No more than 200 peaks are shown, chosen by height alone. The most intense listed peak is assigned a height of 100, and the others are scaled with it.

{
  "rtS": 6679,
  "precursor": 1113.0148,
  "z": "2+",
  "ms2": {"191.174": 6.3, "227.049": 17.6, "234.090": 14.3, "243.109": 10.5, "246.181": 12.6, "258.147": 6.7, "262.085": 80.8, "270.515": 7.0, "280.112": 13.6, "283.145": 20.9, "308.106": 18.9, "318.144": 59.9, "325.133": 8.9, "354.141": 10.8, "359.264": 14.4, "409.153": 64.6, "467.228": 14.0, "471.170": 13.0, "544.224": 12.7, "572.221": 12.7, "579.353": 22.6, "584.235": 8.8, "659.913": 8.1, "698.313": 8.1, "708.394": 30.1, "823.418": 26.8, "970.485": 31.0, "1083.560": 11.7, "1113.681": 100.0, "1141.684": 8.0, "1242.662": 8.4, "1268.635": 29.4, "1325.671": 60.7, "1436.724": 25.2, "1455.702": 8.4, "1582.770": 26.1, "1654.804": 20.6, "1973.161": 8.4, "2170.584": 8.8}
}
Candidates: {"TC(cam)FYAEQGGQIFDEGYLVK": "firm"}
Precursor mass error: +0.2 ppm; Matched intensity: 55%; From protein: Alanine--tRNA ligase, cytoplasmic (Aars1, P50475); Residues: 532-550; Precursor neutral mass: 2224.015 Da; Stretches of unproven order: T1-C2, E6-Q7, G8-Q10, G15-Y16, V18-K19
Ion assignments: y2 246.181, y3 359.264, y5 579.353, y6 708.394, y7 823.418, y8 970.485, y9 1083.560, y12 1325.671, y14 1582.770, b2 262.085, b3 409.153, b4 572.221, a2 234.090, a4 544.224, int QGG 243.109, int C(cam)F-CO 280.112, int C(cam)F 308.106, int C(cam)FY 471.170

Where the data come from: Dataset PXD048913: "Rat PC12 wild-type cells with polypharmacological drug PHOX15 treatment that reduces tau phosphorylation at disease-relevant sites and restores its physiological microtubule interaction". Sample from Rattus norvegicus. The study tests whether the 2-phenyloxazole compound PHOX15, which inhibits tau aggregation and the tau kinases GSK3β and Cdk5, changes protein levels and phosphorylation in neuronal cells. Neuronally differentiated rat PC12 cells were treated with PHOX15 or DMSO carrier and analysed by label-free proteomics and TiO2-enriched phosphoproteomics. The digest was prepared with trypsin. Which instrument? Q Exactive.